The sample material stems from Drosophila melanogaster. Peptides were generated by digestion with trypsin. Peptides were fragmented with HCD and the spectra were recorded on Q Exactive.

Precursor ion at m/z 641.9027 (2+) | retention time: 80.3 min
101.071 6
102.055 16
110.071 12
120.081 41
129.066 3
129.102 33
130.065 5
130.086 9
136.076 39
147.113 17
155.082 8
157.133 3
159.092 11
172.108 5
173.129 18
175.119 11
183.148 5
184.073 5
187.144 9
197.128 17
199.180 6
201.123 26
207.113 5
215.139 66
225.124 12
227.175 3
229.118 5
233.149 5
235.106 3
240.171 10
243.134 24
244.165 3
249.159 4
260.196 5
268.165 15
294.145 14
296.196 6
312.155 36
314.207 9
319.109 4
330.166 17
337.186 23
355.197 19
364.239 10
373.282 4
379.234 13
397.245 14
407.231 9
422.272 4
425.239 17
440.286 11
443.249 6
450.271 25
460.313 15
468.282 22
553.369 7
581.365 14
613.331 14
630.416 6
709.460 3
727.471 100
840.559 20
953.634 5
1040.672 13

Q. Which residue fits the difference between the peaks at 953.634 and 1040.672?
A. It works out to 87.038, which fits serine (S) (residue mass 87.032).

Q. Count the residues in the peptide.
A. Residues: 12.

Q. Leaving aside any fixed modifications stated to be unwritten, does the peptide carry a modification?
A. No.

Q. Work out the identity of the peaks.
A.
  727.471 y7
  215.139 a2
  312.155 b3-18
  129.102 y1-18
  201.123 LS internal
  243.134 b2
  468.282 PGISI internal
  840.559 y8
  355.197 PGIS internal
  173.129 LS-28 internal
  147.113 y1
  330.166 b3
  425.239 b4-18
  102.055 a1
  268.165 LPG internal
  460.313 y4
  581.365 PGISII internal
  1040.672 y10
  225.124 b2-18
  364.239 y7(2+)
  130.086 y1-17
  314.207 LSL internal
  155.082 PG internal
  296.196 LSL-18 internal
  443.249 b4
  630.416 y6
  199.180 LL-28 internal
  260.196 y2
  953.634 y9
  373.282 y3
  227.175 LL internal
  709.460 y7-18

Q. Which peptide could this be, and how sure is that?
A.
#1 ELSLLPGISIIK (prob. 0.99)